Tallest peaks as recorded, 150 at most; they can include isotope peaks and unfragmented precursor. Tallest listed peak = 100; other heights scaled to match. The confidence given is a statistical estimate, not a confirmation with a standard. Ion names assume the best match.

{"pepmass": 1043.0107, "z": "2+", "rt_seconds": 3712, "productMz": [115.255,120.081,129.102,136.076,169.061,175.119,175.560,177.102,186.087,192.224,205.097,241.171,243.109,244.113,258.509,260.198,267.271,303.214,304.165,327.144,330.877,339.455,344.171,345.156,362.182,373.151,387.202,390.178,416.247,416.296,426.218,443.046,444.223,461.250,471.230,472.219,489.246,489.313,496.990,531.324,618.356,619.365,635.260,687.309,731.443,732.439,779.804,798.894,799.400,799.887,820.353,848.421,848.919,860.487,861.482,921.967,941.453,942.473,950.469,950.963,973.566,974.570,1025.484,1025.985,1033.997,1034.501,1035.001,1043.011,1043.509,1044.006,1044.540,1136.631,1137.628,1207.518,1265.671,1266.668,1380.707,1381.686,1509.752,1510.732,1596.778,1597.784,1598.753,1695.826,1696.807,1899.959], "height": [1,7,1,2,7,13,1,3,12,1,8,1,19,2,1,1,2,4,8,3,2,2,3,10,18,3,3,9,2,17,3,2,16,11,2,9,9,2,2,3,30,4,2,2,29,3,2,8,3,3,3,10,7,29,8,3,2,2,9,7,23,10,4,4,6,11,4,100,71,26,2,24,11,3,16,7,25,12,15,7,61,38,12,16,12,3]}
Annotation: 175.119 y1+, 303.214 y2+, 416.296 y3+, 531.324 y4+, 618.356 y5+, 731.443 y6+, 860.487 y7+, 973.566 y8+, 1136.631 y9+, 1265.671 y10+, 1380.707 y11+, 1509.752 y12+, 1596.778 y13+, 798.894 y13++, 1695.826 y14+, 848.421 y14++, 921.967 y15++, 1899.959 y16+, 950.469 y16++, 186.087 b2+, 243.109 b3+, 390.178 b4+, 489.246 b5+, 820.353 b8+, 941.453 y16-H2O++, 169.061 b2-NH3+, 373.151 b4-NH3+, 471.230 b5-H2O+, 472.219 b5-NH3+, 687.309 b7-H2O+, 1207.518 b11-H2O+, 362.182 a4+, 461.250 a5+, 1033.997 p-H2O++, 1034.501 p-NH3++, 1043.011 p++, 177.102 int. GF-CO, 205.097 int. GF, 304.165 int. GFV, 120.081 imm(F), 136.076 imm(Y), 244.113 b3+ iso1, 619.365 y5+ iso1, 732.439 y6+ iso1, 799.400 y13++ iso1, 848.919 y14++ iso1, 950.963 y16++ iso1, 974.570 y8+ iso1, 1035.001 p-NH3++ iso1, 1043.509 p++ iso1, 1044.006 p++ iso2, 1137.628 y9+ iso1, 1266.668 y10+ iso1, 1597.784 y13+ iso1
Ranked matches:
1. GQGFVSEDEYLEISDIKR | 0.99
PTMs: none | Chemical formula: C91H141N23O33 | Monoisotopic mass: 2084.0062 Da | Intensity explained: 86% | Bond coverage: 16 of 17 | Source protein: Opioid-binding protein/cell adhesion molecule (OPCML, Q14982) | Protein's organism: Homo sapiens | Measured neutral mass: 2084.007 Da | Order not fixed by the main ion series: G1-Q2

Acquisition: Sample organism: Homo sapiens. Fragmentation was carried out by HCD.